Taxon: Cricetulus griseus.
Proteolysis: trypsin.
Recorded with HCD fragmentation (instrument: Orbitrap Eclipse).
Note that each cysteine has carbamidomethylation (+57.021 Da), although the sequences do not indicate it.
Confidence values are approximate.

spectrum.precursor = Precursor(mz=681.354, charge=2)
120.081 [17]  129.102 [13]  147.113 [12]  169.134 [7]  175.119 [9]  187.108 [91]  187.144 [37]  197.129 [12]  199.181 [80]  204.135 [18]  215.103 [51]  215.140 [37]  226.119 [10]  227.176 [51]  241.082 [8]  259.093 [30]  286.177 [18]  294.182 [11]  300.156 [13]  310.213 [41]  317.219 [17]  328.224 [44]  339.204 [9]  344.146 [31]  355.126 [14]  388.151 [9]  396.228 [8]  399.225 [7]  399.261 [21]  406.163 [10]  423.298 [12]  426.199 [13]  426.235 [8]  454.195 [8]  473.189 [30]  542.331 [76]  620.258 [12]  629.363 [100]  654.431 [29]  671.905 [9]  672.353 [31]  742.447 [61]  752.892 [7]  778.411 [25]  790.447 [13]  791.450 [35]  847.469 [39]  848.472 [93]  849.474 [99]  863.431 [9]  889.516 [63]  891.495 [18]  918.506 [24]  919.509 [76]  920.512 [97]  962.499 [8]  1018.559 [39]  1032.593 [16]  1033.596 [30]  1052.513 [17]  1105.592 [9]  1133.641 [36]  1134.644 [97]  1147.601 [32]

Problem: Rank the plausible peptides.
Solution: DVEEFLSPQLGK
Confidence: secure
Alternative assignments: none

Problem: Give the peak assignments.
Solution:
imm. F	120.08
y1-18	129.10
y1	147.11
a2	187.11
y2	204.14
b2	215.10
y3	317.22
int(PQL)	339.20
b3	344.15
int(EEF-18)	388.15
int(PQLG)	396.23
int(EEF)	406.16
int(LSPQ)	426.24
b4	473.19
y5	542.33
b5	620.26
y6	629.36
prec-18(2+)	672.35
y7	742.45
y8	889.52
y9	1018.56
y10	1147.60
Another precursor seems to contribute: IITLAGPTNAIFK (2+), giving b2 227.18, y2 294.18, b3 328.22, y7 790.45, y8 847.47, y9 918.51